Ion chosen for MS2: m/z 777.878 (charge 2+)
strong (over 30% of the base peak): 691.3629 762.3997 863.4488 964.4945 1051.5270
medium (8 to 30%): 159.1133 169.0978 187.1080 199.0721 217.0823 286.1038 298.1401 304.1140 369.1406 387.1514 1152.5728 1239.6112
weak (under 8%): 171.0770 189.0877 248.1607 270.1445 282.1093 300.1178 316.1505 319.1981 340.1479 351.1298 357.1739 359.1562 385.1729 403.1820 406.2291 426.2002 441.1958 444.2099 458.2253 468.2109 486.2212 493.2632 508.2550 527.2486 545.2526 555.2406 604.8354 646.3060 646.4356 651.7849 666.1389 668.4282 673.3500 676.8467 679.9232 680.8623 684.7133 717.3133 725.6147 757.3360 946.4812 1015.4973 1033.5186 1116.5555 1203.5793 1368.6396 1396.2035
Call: VSESTSTTAPTSSATK
Confidence in the match: 99%
Mods: none
Molecular formula: C62H107N17O29
Intensity explained: 79%
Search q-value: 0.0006
Source protein: Uncharacterized protein (SMACR_01282, A0A8S8ZXI4)
Position in protein: 598-613
Measured neutral mass: 1553.741 Da
Peptide ends: one end was not made by the enzyme
Order not shown by the fragments: V1-S2, P10-T11, T15-K16
Peak identities: 159.1133 (a2) | 169.0978 (b2-H2O) | 171.0770 (int(ST-H2O)) | 187.1080 (b2) | 189.0877 (int(ST)) | 199.0721 (int(SE-H2O)) | 217.0823 (int(SE)) | 248.1607 (y2) | 270.1445 (int(TAP)) | 286.1038 (int(SES-H2O)) | 298.1401 (b3-H2O) | 304.1140 (int(SES)) | 316.1505 (b3) | 319.1981 (y3) | 385.1729 (b4-H2O) | 403.1820 (b4) | 406.2291 (y4) | 444.2099 (int(PTSSA)) | 486.2212 (b5-H2O) | 493.2632 (y5) | 673.3500 (y7-H2O) | 691.3629 (y7) | 762.3997 (y8) | 863.4488 (y9) | 946.4812 (y10-H2O) | 964.4945 (y10) | 1033.5186 (y11-H2O) | 1051.5270 (y11) | 1152.5728 (y12) | 1239.6112 (y13) | 1368.6396 (y14)

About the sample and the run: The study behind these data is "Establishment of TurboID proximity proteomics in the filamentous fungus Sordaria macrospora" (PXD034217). The sample derives from Sordaria macrospora. Recorded for this sample: material: mycelium; medium: Sordaria Westergaard's medium with 50 nM biotin and 40 mg/L arginine; time: 4 days growth; treatment: biotin boost 10 µM, 30 min; extract: biotin affinity purification (Strep-Tactin). The sample was digested using trypsin. Instrument = Q Exactive HF. Multiply charged fragments may be listed at their singly charged m/z, since the data were charge-deconvoluted.